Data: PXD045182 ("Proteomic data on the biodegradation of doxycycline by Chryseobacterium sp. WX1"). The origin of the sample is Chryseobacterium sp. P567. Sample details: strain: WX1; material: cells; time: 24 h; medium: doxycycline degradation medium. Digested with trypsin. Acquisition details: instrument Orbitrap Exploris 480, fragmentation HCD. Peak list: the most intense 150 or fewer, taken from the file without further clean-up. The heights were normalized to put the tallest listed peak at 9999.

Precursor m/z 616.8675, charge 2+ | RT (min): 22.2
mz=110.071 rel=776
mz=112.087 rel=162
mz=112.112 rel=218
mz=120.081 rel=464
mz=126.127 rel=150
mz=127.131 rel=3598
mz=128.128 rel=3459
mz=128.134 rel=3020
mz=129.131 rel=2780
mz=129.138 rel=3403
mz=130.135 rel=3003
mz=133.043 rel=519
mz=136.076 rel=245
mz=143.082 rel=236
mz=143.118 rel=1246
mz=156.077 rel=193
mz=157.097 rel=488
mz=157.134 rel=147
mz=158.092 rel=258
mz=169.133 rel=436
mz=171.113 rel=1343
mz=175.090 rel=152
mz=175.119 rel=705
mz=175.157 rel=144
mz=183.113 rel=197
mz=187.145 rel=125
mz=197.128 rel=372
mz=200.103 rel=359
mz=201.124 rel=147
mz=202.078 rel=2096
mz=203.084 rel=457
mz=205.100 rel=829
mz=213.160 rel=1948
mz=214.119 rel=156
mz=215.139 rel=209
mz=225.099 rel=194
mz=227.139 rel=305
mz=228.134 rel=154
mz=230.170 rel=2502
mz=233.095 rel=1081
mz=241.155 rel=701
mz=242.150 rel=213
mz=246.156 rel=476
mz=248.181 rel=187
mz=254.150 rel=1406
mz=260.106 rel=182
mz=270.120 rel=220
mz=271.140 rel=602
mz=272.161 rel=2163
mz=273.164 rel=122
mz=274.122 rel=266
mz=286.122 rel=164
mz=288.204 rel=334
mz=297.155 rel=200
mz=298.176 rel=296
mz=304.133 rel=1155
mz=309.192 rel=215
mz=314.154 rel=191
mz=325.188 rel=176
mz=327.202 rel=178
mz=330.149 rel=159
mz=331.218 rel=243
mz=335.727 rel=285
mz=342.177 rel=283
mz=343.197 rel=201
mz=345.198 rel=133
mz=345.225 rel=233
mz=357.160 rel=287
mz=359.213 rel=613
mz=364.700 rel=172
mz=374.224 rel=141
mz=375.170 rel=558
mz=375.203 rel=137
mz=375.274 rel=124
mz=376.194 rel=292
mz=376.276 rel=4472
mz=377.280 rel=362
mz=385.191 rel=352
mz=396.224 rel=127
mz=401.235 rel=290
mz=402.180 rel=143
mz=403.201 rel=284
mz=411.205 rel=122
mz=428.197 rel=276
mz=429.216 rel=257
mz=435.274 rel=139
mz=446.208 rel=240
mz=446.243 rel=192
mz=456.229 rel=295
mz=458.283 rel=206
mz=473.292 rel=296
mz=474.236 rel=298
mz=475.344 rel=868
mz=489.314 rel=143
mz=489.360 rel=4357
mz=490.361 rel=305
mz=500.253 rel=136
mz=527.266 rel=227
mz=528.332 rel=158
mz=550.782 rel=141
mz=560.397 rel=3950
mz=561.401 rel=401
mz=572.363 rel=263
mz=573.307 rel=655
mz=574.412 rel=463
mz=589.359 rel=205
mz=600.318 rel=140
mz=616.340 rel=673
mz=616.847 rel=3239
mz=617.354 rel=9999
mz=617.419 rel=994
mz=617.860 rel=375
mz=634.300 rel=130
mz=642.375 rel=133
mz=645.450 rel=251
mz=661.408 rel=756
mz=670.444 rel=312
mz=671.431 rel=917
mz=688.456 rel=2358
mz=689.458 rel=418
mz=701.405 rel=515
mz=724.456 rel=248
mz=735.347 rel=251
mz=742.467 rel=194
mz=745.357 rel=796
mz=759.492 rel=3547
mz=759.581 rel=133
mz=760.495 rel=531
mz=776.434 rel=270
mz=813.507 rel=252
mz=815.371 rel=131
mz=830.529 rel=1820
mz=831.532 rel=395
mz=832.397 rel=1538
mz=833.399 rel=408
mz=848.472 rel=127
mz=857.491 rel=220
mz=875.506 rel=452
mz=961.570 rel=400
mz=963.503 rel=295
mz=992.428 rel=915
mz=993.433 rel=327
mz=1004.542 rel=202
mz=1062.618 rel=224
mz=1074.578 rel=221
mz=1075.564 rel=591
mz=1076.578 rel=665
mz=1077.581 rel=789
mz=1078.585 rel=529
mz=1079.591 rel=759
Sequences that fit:
1. AVTMAAQAIK(tmt) - 99%
Monoisotopic mass: 1231.7161 Da
Share of listed intensity explained: 56%
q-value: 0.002
Residues whose order the peaks leave open: A1-V2
Ions assigned:
- tag reporter, 126.127
- tag reporter, 127.131
- tag reporter, 128.128
- tag reporter, 128.134
- tag reporter, 129.131
- tag reporter, 129.138
- tag reporter, 130.135
- int(AA), 143.082
- a(2), 143.118
- b(2), 171.113
- int(MA-CO), 175.090
- int(VT-H2O), 183.113
- int(AQ), 200.103
- int(VT), 201.124
- int(MA), 203.084
- int(TM-CO), 205.100
- cleaved tag, 230.170
- int(TM), 233.095
- b(3)-H2O, 254.150
- int(AAQ), 271.140
- b(3), 272.161
- b(3) isotope, 273.164
- int(MAA), 274.122
- int(TMA-H2O), 286.122
- int(TMA), 304.133
- int(AAQA), 342.177
- int(TMAA), 375.170
- a(4), 375.203
- y(1), 376.276
- y(1) isotope, 377.280
- b(4)-H2O, 385.191
- int(MAAQ), 402.180
- b(4), 403.201
- a(5), 446.243
- b(5)-H2O, 456.229
- b(5), 474.236
- y(2), 489.360
- y(2) isotope, 490.361
- b(6)-H2O, 527.266
- y(3), 560.397
- y(3) isotope, 561.401
- y(4)-H2O, 670.444
- y(4)-NH3, 671.431
- y(4), 688.456
- y(4) isotope, 689.458
- y(5)-NH3, 742.467
- y(5), 759.492
- y(5) isotope, 760.495
- y(6)-NH3, 813.507
- y(6), 830.529
- y(6) isotope, 831.532
- y(7), 961.570
- y(8), 1062.618